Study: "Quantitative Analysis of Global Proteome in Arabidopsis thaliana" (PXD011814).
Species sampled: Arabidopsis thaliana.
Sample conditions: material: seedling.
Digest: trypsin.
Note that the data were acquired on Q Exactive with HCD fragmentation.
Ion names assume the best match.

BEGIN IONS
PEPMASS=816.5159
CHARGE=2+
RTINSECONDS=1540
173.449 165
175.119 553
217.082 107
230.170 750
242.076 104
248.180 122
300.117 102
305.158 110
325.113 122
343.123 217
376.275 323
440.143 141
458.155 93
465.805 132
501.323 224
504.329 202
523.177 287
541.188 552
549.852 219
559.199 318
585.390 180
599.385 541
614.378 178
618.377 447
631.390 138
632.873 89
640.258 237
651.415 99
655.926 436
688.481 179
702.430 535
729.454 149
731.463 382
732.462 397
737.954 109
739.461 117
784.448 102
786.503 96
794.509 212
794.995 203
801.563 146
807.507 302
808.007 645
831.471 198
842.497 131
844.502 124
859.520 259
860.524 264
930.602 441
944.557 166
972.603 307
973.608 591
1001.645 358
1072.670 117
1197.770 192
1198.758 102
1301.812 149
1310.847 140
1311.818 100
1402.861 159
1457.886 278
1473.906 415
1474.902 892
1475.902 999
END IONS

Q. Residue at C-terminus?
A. Arginine [R].

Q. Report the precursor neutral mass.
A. (m/z − 1.00728) × 2 = 1631.017 Da.

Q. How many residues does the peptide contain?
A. 10 residues.

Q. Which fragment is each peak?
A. y1+ +R (175.119); y5+ (631.390); y6+ +A (702.430); y7+ +E (831.471); y8+ +I (944.557); y9+ +K[TMT6plex] (1301.812); y9++ (651.415); b2+ +[TMT6plex]-TK[TMT6plex] (688.481); b3+ +I (801.563); b4+ +E (930.602); b5+ +A (1001.645); b5++ (501.323); b6++ +P (549.852); b7+ +V (1197.770); b7++ (599.385); b8+ +L (1310.847); b8++ (655.926); b9++ +F (729.454); y2-NH3+ (305.158); precursor-H2O++ (807.507); precursor-NH3++ (808.007); tag ion (230.170)

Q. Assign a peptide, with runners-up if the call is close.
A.
1. [TMT6plex]-TK[TMT6plex]IEAPVLFR: 99%

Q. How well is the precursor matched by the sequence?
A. The calculated value is m/z 816.5161, and the resulting error is -0.2 ppm.

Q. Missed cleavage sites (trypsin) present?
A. 1; cleavage was missed after K2.